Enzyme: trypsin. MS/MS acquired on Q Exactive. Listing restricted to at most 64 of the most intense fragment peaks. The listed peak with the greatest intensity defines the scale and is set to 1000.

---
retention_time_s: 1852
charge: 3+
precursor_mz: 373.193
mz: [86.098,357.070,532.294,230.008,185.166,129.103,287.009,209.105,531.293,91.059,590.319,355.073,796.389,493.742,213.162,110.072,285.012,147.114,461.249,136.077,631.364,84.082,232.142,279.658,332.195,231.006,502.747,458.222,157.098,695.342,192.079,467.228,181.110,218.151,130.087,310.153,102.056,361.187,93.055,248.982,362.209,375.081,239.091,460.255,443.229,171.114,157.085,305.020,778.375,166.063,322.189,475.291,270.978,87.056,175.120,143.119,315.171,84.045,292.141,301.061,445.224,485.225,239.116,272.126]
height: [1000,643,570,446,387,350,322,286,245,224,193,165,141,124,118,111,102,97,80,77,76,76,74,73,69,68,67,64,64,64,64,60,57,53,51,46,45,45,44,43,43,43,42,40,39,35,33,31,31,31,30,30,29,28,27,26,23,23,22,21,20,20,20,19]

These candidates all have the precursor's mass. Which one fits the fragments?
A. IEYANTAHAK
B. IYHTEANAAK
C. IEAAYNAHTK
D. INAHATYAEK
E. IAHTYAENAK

E

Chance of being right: 99%
Explained peaks: 84.045 = immonium E-H2O, 84.082 = immonium K-NH3, 86.098 = immonium L/I, 87.056 = immonium N, 102.056 = immonium E, 110.072 = immonium H, 129.103 = y1-H2O, 130.087 = y1-NH3, 136.077 = immonium Y, 147.114 = y1, 218.151 = y2, 292.141 = AHT-H2O internal, 310.153 = AHT internal, 315.171 = y3-NH3, 322.189 = b3, 332.195 = y3, 443.229 = y4-H2O, 458.222 = y8-H2O^2, 467.228 = y8^2, 493.742 = y9-H2O^2, 502.747 = y9^2, 695.342 = y6, 778.375 = y7-H2O, 796.389 = y7